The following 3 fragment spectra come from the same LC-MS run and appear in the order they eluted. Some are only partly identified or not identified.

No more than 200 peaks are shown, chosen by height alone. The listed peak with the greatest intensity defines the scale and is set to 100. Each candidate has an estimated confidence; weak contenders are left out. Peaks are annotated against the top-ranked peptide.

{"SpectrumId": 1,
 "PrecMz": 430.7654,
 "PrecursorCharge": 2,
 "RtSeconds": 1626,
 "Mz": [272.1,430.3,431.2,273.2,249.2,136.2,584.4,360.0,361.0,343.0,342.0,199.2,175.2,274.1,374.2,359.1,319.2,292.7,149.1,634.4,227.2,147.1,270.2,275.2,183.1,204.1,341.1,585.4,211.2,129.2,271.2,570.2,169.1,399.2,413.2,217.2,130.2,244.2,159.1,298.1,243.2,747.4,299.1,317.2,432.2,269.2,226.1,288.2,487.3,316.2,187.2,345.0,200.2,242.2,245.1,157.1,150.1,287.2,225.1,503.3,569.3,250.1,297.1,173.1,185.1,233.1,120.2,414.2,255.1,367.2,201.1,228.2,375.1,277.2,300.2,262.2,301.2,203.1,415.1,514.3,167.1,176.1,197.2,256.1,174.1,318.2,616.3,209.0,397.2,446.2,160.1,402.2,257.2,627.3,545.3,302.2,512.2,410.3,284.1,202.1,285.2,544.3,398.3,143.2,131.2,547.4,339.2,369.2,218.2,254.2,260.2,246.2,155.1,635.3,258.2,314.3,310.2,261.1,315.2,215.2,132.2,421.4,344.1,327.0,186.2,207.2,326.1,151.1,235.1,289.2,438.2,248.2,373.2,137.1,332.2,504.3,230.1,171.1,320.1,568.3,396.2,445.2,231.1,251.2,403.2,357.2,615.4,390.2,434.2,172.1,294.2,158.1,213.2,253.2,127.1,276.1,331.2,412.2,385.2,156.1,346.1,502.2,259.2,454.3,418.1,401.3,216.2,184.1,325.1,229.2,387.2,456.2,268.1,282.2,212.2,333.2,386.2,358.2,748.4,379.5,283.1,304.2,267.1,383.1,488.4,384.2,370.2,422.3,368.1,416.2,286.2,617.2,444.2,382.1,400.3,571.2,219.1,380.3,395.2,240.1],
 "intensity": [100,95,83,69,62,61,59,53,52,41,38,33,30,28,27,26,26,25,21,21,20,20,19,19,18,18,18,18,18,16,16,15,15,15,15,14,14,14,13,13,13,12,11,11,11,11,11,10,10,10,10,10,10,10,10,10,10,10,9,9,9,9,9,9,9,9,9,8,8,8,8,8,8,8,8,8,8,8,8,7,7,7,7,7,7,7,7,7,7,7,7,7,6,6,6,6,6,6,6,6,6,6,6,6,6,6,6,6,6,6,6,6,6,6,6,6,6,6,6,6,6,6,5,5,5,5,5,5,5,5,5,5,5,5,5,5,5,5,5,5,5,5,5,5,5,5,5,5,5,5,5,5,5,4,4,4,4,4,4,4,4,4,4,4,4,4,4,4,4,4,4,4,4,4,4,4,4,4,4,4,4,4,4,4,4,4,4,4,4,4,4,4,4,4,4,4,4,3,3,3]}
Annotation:
147.1,y1+ +K
275.2,y3+ +GA
487.3,y5+ +IV
584.4,y6+ +P
277.2,b2+ +YI
249.2,a2+
374.2,b3+ or y4+
488.4,y5+ iso1
585.4,y6+ iso1
Top candidate: YIPIVGAK (0.30); EPFIKVK (0.10); something unlisted (0.60)

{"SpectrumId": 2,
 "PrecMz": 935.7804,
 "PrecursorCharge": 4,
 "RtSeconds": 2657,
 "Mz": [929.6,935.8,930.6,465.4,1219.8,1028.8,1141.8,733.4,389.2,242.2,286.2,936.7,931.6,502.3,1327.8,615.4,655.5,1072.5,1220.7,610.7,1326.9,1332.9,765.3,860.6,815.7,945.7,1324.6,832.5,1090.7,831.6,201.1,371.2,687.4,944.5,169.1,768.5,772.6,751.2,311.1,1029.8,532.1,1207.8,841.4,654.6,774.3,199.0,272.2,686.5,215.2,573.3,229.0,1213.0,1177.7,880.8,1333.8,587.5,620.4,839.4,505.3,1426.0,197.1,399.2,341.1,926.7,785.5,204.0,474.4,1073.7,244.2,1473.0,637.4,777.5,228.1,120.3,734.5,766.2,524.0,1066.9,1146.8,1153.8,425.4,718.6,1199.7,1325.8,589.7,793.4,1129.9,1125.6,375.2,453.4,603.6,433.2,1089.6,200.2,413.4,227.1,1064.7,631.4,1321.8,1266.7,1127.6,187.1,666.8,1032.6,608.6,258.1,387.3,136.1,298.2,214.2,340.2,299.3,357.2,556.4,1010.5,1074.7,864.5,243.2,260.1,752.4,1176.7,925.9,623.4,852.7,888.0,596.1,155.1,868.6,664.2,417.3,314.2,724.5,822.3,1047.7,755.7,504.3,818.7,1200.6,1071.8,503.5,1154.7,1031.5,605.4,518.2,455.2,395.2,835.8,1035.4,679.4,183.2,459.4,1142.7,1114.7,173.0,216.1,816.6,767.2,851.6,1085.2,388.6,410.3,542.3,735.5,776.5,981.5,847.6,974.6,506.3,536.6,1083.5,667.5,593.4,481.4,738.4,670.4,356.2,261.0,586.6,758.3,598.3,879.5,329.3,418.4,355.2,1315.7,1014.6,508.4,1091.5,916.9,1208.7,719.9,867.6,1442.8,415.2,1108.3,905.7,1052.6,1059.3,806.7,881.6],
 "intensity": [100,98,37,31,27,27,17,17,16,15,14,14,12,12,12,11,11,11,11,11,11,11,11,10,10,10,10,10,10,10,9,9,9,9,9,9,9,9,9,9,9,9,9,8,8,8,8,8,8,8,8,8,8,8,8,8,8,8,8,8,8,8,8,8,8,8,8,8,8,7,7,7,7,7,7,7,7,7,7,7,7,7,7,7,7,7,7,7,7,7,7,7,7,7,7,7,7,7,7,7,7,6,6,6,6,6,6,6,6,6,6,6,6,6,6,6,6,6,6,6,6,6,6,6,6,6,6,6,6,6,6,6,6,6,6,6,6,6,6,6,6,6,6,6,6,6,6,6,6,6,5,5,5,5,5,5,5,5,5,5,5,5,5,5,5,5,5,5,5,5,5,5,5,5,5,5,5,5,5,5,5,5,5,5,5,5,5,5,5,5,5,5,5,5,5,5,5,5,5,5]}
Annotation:
505.3,y5+
620.4,y6+ +D
733.4,y7+ +L
832.5,y8+ +V
929.6,y9+ +P
465.4,y9++
1028.8,y10+ +V
1141.8,y11+ +L
1326.9,y13+ +NA
242.2,b2+ +LQ
389.2,b3+ +F
502.3,b4+ +I
615.4,b5+ +L
686.5,b6+ +A
944.5,b8+ +EE
1072.5,b9+ +Q
1219.8,b10+ +F
1332.9,b11+ +I
371.2,b3-H2O+
734.5,y7+ iso1
930.6,y9+ iso1
1029.8,y10+ iso1
1073.7,b9+ iso1
1142.7,y11+ iso1
1220.7,b10+ iso1
1333.8,b11+ iso1
Top candidate: LQFILAEEQFILSQVALLEQVNALVPVLDSASIK selected as M+1 (0.98)

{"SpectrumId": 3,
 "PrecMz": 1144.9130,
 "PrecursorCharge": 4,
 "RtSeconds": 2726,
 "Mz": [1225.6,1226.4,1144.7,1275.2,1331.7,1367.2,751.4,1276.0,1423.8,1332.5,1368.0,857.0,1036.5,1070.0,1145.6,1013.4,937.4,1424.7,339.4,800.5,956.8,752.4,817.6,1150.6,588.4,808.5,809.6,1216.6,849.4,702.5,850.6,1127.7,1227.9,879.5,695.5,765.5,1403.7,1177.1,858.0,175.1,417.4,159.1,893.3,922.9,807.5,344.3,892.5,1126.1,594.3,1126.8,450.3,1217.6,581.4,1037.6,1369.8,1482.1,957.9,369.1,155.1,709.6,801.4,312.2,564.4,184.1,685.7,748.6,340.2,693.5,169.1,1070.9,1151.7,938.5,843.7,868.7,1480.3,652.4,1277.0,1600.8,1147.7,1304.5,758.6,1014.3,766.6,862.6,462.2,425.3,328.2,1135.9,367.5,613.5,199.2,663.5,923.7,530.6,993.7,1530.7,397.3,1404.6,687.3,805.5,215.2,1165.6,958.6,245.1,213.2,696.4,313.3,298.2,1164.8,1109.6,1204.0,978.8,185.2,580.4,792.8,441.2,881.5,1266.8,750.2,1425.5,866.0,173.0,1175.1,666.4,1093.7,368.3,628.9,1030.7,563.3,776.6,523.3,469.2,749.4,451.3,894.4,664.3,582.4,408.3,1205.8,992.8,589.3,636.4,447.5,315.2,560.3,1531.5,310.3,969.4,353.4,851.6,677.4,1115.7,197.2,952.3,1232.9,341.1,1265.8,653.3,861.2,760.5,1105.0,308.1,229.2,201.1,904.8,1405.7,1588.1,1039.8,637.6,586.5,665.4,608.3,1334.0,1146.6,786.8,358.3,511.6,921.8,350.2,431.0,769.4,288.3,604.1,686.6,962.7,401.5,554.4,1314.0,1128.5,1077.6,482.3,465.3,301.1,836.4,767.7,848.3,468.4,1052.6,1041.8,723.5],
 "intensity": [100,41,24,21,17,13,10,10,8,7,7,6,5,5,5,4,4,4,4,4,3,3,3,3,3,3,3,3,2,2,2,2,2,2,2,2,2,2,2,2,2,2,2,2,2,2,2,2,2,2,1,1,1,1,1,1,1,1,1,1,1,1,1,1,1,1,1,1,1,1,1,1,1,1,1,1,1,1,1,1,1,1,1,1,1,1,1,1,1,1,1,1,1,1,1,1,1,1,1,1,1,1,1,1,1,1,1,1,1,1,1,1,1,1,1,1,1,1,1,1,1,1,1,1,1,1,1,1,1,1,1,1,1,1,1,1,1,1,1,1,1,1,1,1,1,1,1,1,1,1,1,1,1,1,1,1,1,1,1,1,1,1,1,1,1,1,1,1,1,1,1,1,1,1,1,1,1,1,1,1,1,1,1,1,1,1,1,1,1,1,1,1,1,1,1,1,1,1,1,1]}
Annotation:
956.8,y16++
1013.4,y17++ +L
1177.1,y20++ +TIL
1225.6,y21++ +P
1275.2,y22++ +V
1331.7,y23++ +L
1367.2,y24++ +A
588.4,b5+
751.4,b6+ +Y
937.4,b7+ +W
1036.5,b8+ +V
1150.6,b9+ +N
1403.7,b12+ +PGV
589.3,b5+ iso1
752.4,b6+ iso1
938.5,b7+ iso1
1037.6,b8+ iso1
1151.7,b9+ iso1
1404.6,b12+ iso1
Top candidate: VEDPFYWVNPGVLTLIALVPTILLQVSVGLVFLFLQHRLR selected as M+1 (0.45); VEDPFYWVNPGVLTLIALVPTILLQ(+0.98)VSVGLVFLFLQHRLR (0.35); VEDPFYWVNPGVLTLIALVPTILLQVSVGLVFLFLQ(+0.98)HRLR (0.20)

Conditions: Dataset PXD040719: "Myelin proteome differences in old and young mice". Sample species: Mus musculus. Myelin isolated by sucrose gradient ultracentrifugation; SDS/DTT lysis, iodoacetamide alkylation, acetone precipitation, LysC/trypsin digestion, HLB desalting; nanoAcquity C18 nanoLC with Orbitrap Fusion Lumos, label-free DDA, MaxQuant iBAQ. The sample: strain: C57BL/6J; material: sciatic nerve myelin fraction (pooled nerves); extract: myelin isolated by sucrose gradient ultracentrifugation. Proteolytic enzyme: trypsin. Spectra were acquired by HCD fragmentation; the instrument was Orbitrap Fusion Lumos. Fragment m/z values are accurate only to about 0.5.